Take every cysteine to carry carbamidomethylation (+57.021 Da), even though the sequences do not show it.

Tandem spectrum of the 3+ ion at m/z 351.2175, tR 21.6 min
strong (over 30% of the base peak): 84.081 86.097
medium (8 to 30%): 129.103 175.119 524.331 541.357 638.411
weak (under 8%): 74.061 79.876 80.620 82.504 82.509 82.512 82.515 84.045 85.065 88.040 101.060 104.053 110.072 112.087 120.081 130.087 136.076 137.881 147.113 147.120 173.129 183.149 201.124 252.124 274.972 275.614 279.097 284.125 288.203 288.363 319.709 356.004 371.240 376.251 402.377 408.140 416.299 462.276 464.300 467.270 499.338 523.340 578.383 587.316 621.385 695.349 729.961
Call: KGDIPPIRR, 0.99
Modifications: none
Formula: C46H82N16O12
Mass error: +0.8 ppm
Explained intensity: 68%
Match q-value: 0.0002
Neutral mass: 1050.631 Da
Annotated peaks: K-NH3 immonium 84.081, L/I immonium 86.097, D immonium 88.040, R-NH3 immonium 112.087, y1 175.119, b3-NH3 284.125, y5^2 319.709, y6^2 376.251, y8^2 462.276, int(PPIR) 464.300, y4-NH3 524.331, y4 541.357, y5-NH3 621.385, y5 638.411

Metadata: Organism(s): Schistosoma mansoni. The proteins had been digested by trypsin.